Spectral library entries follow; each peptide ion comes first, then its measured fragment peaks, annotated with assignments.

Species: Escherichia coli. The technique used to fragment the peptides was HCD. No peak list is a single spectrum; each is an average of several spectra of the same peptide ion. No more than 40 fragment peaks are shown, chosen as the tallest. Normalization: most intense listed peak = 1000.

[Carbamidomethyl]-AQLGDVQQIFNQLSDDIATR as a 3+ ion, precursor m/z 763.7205
Ion at 175.121, int. 324 (y1)
Ion at 183.151, int. 471
Ion at 197.130, int. 191
Ion at 201.125, int. 201 (internal LS)
Ion at 211.145, int. 234
Ion at 212.105, int. 187
Ion at 214.157, int. 310
Ion at 215.140, int. 286
Ion at 229.120, int. 216 (internal DI)
Ion at 257.127, int. 926 (b2)
Ion at 340.189, int. 178
Ion at 347.207, int. 284 (y3)
Ion at 357.178, int. 214
Ion at 370.212, int. 251 (b3)
Ion at 455.217, int. 328
Ion at 460.292, int. 340 (y4)
Ion at 519.294, int. 226
Ion at 542.262, int. 583 (b5)
Ion at 575.319, int. 312 (y5)
Ion at 599.320, int. 478
Ion at 624.305, int. 185 (b6-NH3)
Ion at 641.330, int. 477 (b6)
Ion at 666.365, int. 513
Ion at 690.343, int. 245 (y6)
Ion at 765.436, int. 167
Ion at 769.388, int. 202 (b7)
Ion at 777.380, int. 1000 (y7)
Ion at 843.437, int. 268
Ion at 880.450, int. 321
Ion at 890.465, int. 594 (y8)
Ion at 897.451, int. 362 (b8)
Ion at 956.520, int. 289
Ion at 962.424, int. 229
Ion at 1009.498, int. 427
Ion at 1010.516, int. 312
Ion at 1018.520, int. 192 (y9)
Ion at 1122.576, int. 175
Ion at 1132.565, int. 407 (y10)
Ion at 1219.638, int. 495
Ion at 1279.639, int. 389 (y11)
P(correct): 0.99

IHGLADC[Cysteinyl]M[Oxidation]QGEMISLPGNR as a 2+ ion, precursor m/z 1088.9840
Ion at 166.061, int. 356
Ion at 175.119, int. 118 (y1)
Ion at 223.156, int. 161 (a2)
Ion at 234.124, int. 281
Ion at 244.130, int. 115
Ion at 251.151, int. 838 (b2)
Ion at 308.172, int. 489 (b3)
Ion at 360.193, int. 72
Ion at 361.195, int. 82
Ion at 393.262, int. 111 (a4)
Ion at 421.256, int. 159 (b4)
Ion at 426.210, int. 119 (y4-NH3)
Ion at 443.237, int. 1000 (y4)
Ion at 492.295, int. 141 (b5)
Ion at 556.322, int. 148 (y5)
Ion at 607.321, int. 141 (b6)
Ion at 643.354, int. 391 (y6)
Ion at 756.438, int. 127 (y7)
Ion at 844.315, int. 72
Ion at 852.484, int. 163
Ion at 887.479, int. 175 (y8)
Ion at 975.354, int. 75
Ion at 1031.938, int. 299
Ion at 1070.960, int. 82
Ion at 1071.462, int. 122
Ion at 1073.542, int. 321 (y10)
Ion at 1079.976, int. 90 (precursor-H2O++)
Ion at 1103.413, int. 104
Ion at 1201.601, int. 177 (y11)
Ion at 1289.477, int. 89
Ion at 1332.646, int. 140
Ion at 1420.520, int. 100
Ion at 1533.606, int. 104
Ion at 1569.639, int. 252
Ion at 1684.666, int. 245
Ion at 1715.708, int. 76
Ion at 1733.725, int. 91
Ion at 1755.707, int. 299
Ion at 1868.792, int. 97
Ion at 1925.819, int. 640
P(correct): 0.99

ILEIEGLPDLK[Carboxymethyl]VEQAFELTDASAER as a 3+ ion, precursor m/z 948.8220
Ion at 197.129, int. 107 (internal LT-H2O)
Ion at 199.181, int. 556 (a2)
Ion at 213.087, int. 141 (internal PD)
Ion at 215.139, int. 185 (internal LT)
Ion at 227.176, int. 617 (b2)
Ion at 356.219, int. 699 (b3)
Ion at 413.240, int. 111 (internal IEGL)
Ion at 462.231, int. 117 (y4)
Ion at 485.260, int. 145 (internal LEIE)
Ion at 511.289, int. 229
Ion at 533.269, int. 341 (y5)
Ion at 610.357, int. 190
Ion at 648.295, int. 183 (y6)
Ion at 655.368, int. 239 (b6)
Ion at 739.401, int. 114
Ion at 749.340, int. 362 (y7)
Ion at 862.427, int. 338 (y8)
Ion at 875.936, int. 104
Ion at 932.477, int. 272
Ion at 938.495, int. 137
Ion at 939.486, int. 96
Ion at 991.470, int. 338 (y9)
Ion at 1038.520, int. 1000
Ion at 1049.572, int. 98
Ion at 1066.500, int. 140
Ion at 1123.570, int. 297
Ion at 1138.538, int. 413 (y10)
Ion at 1140.559, int. 125
Ion at 1179.585, int. 255 (y21-H2O++)
Ion at 1188.093, int. 202
Ion at 1209.577, int. 347 (y11)
Ion at 1214.607, int. 101
Ion at 1244.642, int. 138
Ion at 1337.638, int. 251 (y12)
Ion at 1338.653, int. 278 (y12 isotope)
Ion at 1340.642, int. 132
Ion at 1466.679, int. 496 (y13)
Ion at 1565.747, int. 426 (y14)
Ion at 1750.867, int. 115
Ion at 2076.037, int. 106
P(correct): 0.99

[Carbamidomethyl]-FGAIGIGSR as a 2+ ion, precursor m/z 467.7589
Ion at 70.066, int. 132
Ion at 72.082, int. 267
Ion at 74.061, int. 73
Ion at 84.046, int. 67
Ion at 84.082, int. 128
Ion at 86.098, int. 697 (Imm-L/I)
Ion at 101.072, int. 73
Ion at 110.072, int. 70
Ion at 120.082, int. 458 (Imm-F)
Ion at 129.104, int. 483
Ion at 132.082, int. 135
Ion at 136.077, int. 412
Ion at 143.119, int. 272
Ion at 147.114, int. 95
Ion at 158.094, int. 57 (y1-NH3)
Ion at 175.120, int. 198 (y1)
Ion at 177.104, int. 1000 (a1)
Ion at 189.104, int. 145
Ion at 195.078, int. 47
Ion at 200.141, int. 145
Ion at 212.105, int. 44
Ion at 214.157, int. 78
Ion at 217.099, int. 104
Ion at 219.151, int. 51
Ion at 234.126, int. 70 (a2)
Ion at 262.121, int. 405 (b2)
Ion at 288.137, int. 77
Ion at 319.174, int. 74 (y3)
Ion at 322.190, int. 56
Ion at 333.159, int. 161 (b3)
Ion at 374.218, int. 97
Ion at 432.261, int. 101 (y4)
Ion at 489.282, int. 510 (y5)
Ion at 547.286, int. 58
Ion at 583.285, int. 51
Ion at 602.368, int. 213 (y6)
Ion at 673.402, int. 171 (y7)
Ion at 706.438, int. 69
Ion at 730.427, int. 303 (y8)
Ion at 777.475, int. 43
P(correct): 0.99

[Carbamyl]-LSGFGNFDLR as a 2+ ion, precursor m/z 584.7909
Ion at 112.501, int. 29
Ion at 120.081, int. 450 (Imm-F)
Ion at 129.102, int. 1000 (a1)
Ion at 145.061, int. 27 (internal SG)
Ion at 155.118, int. 23
Ion at 157.097, int. 556 (b1)
Ion at 173.128, int. 99
Ion at 175.119, int. 205 (y1)
Ion at 177.102, int. 121 (internal GF-CO)
Ion at 183.113, int. 48
Ion at 187.144, int. 46
Ion at 201.123, int. 107
Ion at 205.097, int. 55 (internal GF)
Ion at 226.118, int. 160 (b2-H2O)
Ion at 240.134, int. 119
Ion at 244.129, int. 76 (b2)
Ion at 258.144, int. 22
Ion at 264.134, int. 48
Ion at 271.176, int. 38 (y2-NH3)
Ion at 274.119, int. 42 (internal SGF-H2O)
Ion at 283.140, int. 423 (b3-H2O)
Ion at 288.203, int. 953 (y2)
Ion at 292.129, int. 31 (internal SGF)
Ion at 301.151, int. 111 (b3)
Ion at 319.140, int. 31 (internal FGN)
Ion at 377.219, int. 26
Ion at 403.231, int. 90 (y3)
Ion at 434.719, int. 29 (y7++)
Ion at 550.298, int. 109 (y4)
Ion at 647.315, int. 27 (y5-NH3)
Ion at 664.341, int. 146 (y5)
Ion at 704.335, int. 60 (y6-NH3)
Ion at 721.362, int. 872 (y6)
Ion at 868.430, int. 248 (y7)
Ion at 908.426, int. 27 (y8-NH3)
Ion at 925.452, int. 448 (y8)
Ion at 994.471, int. 48 (b9)
Ion at 995.464, int. 58 (y9-NH3)
Ion at 1012.484, int. 784 (y9)
Ion at 1022.468, int. 79
P(correct): 0.99